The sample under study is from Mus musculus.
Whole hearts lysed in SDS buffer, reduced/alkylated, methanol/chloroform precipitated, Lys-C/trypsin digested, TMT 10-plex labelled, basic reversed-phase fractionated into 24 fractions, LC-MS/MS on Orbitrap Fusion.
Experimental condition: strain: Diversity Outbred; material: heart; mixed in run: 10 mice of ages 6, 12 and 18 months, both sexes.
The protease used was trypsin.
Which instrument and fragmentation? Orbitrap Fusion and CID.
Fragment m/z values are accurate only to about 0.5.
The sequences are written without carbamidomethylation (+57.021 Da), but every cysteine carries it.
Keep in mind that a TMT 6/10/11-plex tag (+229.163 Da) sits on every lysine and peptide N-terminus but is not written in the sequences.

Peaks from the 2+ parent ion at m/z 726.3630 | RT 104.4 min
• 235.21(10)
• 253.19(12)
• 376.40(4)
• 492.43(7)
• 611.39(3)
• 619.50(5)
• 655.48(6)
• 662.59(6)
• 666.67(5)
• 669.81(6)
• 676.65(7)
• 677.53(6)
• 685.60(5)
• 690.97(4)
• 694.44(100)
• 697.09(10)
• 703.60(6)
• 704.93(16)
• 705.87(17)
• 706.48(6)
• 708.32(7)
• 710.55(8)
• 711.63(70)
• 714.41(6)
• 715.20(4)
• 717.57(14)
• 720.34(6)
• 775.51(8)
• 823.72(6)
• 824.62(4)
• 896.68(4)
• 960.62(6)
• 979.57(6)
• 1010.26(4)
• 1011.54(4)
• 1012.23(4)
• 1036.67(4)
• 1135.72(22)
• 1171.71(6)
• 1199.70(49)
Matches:
1. FDGILGM(+15.99)GYPH | 0.99
Monoisotopic mass: 1450.7118 Da | Share of listed intensity explained: 27% | Cleavages seen: 6 of 10 | Measured neutral mass: 1450.711 Da | Termini: one end was not made by the enzyme | Order taken from the database: F1-D2, G3-I4, G6-M7, P10-H11
Annotation: 235.21 y(2)-H2O, 253.19 y(2), 492.43 b(2), 662.59 b(4), 717.57 parent-H2O++, 775.51 b(5), 960.62 y(9), 979.57 b(7), 1036.67 b(8), 1171.71 a(9), 1199.70 b(9)